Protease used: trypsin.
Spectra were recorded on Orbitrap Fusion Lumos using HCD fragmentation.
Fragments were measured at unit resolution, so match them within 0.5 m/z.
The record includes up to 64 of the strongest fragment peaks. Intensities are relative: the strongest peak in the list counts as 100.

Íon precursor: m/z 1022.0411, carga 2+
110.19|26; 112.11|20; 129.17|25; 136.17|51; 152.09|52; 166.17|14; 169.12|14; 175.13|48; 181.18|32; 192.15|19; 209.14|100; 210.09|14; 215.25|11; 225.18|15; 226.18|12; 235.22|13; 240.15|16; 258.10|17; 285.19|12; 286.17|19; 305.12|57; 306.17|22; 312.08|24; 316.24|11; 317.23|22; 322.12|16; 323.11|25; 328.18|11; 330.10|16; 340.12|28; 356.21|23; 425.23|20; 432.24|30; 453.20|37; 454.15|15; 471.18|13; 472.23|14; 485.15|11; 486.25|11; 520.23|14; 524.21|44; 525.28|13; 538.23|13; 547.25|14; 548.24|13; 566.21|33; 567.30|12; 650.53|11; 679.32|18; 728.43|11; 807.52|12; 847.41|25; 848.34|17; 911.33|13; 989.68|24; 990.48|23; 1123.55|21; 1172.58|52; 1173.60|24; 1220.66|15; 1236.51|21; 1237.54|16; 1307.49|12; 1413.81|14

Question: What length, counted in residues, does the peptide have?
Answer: Residues: 19.

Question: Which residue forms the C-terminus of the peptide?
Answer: Arginine, i.e. R.

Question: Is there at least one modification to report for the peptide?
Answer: Yes, the following: oxidation on M12.

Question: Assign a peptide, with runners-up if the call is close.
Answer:
1. HSDIILKPLDGM[+15.9949]GGASIFR, near certain, 99%

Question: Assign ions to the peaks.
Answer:
175.13: y1
911.33: y9
1236.51: y12
225.18: b2
340.12: b3
453.20: b4
566.21: b5
679.32: b6
807.52: b7
305.12: y2-NH3
1172.58: b11-NH3
312.08: a3
425.23: a4
538.23: a5
322.12: b3-H2O or y2
454.15: b4 isotope
567.30: b5 isotope
1173.60: b11-NH3 isotope
1237.54: y12 isotope

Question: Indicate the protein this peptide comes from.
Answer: Glutathione synthetase (gshB, P58578), residues 154 to 172.

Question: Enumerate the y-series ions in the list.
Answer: y1, y9 and y12.